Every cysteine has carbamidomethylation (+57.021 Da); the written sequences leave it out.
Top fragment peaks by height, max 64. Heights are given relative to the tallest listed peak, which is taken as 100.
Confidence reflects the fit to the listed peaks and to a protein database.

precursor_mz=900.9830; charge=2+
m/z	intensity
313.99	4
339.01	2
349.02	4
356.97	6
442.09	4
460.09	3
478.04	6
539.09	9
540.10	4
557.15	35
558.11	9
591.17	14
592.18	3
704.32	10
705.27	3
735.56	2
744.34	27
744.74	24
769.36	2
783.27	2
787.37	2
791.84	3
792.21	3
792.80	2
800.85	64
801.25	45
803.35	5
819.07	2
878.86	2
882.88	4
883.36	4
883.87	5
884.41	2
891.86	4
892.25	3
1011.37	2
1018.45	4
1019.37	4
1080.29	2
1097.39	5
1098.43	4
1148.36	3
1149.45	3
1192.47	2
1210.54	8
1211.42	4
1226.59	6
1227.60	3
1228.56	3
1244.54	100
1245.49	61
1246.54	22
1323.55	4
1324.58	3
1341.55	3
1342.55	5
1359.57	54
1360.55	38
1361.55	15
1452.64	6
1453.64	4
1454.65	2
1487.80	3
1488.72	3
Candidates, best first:
* AEIKDPENTVILETTK (99%)
Formula: C78H133N19O29
Theoretical neutral mass: 1799.9517 Da
Precursor error: -0.1 ppm
Matched intensity: 75%
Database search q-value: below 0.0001
Measured neutral mass: 1799.951 Da
Order taken from the database: A1-E2, P6-E7, N8-T9, T14-K16
Peak labels:
349.02  y3
478.04  y4
591.17  y5
704.32  y6
803.35  y7
1018.45  y9
1244.54  y11
1359.57  y12
1487.80  y13
744.34  y13^2+
800.85  y14^2+
313.99  b3
442.09  b4
557.15  b5
783.27  b7
1097.39  b10
1210.54  b11
1323.55  b12
1452.64  b13
460.09  y4-H2O
1226.59  y11-H2O
1341.55  y12-H2O
1342.55  y12-NH3
539.09  b5-H2O
1192.47  b11-H2O
891.86  p-H2O^2+
558.11  b5 iso1
592.18  y5 iso1
705.27  y6 iso1
1098.43  b10 iso1
1211.42  b11 iso1
1245.49  y11 iso1
1324.58  b12 iso1
1360.55  y12 iso1
1453.64  b13 iso1
1488.72  y13 iso1

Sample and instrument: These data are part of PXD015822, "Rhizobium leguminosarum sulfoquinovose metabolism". The biological material was derived from Rhizobium cf. leguminosarum. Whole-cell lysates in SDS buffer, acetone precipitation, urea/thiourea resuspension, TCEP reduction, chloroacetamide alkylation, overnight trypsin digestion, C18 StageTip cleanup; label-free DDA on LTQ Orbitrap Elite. Sample details: material: whole cell lysate; treatment: sulfoquinovose. The protein sample was treated with trypsin for digestion. These are CID spectra acquired on LTQ Orbitrap Elite. Fragments were measured at unit resolution, so match them within 0.5 m/z.